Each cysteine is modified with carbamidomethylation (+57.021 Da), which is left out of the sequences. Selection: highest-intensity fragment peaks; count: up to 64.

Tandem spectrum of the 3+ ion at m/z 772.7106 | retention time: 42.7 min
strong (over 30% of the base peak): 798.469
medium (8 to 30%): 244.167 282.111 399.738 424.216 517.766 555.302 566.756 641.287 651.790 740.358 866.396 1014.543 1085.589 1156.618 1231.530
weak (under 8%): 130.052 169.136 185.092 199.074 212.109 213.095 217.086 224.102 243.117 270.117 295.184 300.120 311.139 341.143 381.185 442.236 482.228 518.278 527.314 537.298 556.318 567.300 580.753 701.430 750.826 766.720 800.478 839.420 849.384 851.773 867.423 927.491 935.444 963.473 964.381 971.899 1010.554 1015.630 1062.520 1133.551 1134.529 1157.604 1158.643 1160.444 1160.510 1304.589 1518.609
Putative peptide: DPSVNQVGS(+79.97)PVAASEPSGSILPK (high)
Theoretical neutral mass: 2315.1046 Da | Mass error: +2.3 ppm | Bonds covered: 10 of 22 | Observed mass: 2315.110 Da | Residues whose order the peaks leave open: D1-S3, V4-Q6, G8-S9, P10-V11, S14-E15, S17-L21, P22-K23
What each peak is:
- y2 +PK, 244.167
- y7, 701.430
- y8 +P, 798.469
- y8^2+, 399.738
- y10 +SE, 1014.543
- y11 +A, 1085.589
- y12 +A, 1156.618
- b3 +DPS, 300.120
- b6 +VNQ, 641.287
- b7 +V, 740.358
- b9 +GS(+79.97), 964.381
- b11 +PV, 1160.510
- b12 +A, 1231.530
- b3-H2O, 282.111
- b9-H3PO4, 866.396
- b11-H3PO4, 1062.520
- b12-H3PO4, 1133.551
- a2, 185.092
- precursor-H2O^3+, 766.720

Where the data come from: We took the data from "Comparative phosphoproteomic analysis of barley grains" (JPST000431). Sample details: organism: Hordeum vulgare; material: seed embryo; extract: phosphopeptide enrichment (HAMMOC). The digestion used trypsin. Instrument of acquisition: TripleTOF 5600.